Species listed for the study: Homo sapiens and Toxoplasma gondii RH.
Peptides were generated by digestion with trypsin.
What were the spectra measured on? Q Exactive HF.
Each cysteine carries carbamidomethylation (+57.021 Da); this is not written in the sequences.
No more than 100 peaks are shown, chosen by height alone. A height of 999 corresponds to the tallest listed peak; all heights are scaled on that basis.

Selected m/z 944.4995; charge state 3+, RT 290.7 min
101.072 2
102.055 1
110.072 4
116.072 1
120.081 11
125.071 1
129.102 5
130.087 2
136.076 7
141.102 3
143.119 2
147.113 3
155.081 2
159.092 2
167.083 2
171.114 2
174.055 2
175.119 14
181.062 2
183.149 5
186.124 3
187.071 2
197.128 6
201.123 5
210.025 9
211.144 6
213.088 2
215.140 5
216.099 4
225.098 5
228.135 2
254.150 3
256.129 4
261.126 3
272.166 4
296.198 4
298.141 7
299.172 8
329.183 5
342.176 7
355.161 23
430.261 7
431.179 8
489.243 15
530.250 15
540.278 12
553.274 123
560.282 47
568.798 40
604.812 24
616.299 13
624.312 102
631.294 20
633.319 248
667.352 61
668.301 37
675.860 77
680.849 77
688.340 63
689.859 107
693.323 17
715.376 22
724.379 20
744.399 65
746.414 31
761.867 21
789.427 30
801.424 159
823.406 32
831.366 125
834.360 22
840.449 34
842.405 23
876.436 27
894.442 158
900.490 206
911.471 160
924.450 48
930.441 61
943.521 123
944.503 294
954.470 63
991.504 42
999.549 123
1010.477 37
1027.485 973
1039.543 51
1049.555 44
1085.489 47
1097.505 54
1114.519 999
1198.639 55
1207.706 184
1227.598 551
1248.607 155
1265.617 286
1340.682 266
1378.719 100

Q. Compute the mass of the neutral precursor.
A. 2830.477 Da, calculated as (m/z − 1.00728) × 3.

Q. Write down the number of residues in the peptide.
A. Peptide length = 25 residues.

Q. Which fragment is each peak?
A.
y1	175.119
y4	553.274
y5	668.301
y6	831.366
y7	930.441
y8	1027.485
y9	1114.519
y10	1227.598
y11	1340.682
b3	342.176
b4	489.243
b7	840.449
b8	911.471
b10^2	540.278
b11^2	604.812
b12	1265.617
b12^2	633.319
b13	1378.719
b13^2	689.859
b14^2	746.414
y8-NH3	1010.477
y9-NH3	1097.505
b2-H2O	225.098
b7-NH3	823.406
b8-NH3	894.442
b9-NH3	991.504
b12-NH3	1248.607
b12-H2O^2	624.312
b13-H2O^2	680.849
a1	101.072
parent^3	944.503
GL-CO internal	143.119
GL internal	171.114
EG internal	187.071
PV internal	197.128
LS internal	201.123
PAE internal	298.141
PAEG internal	355.161
immonium E	102.055
immonium H	110.072
immonium F	120.081
immonium Y	136.076

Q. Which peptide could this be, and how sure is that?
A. QNVFIHTAPAEGLLLLSPVYDTYNR (confidence 0.99)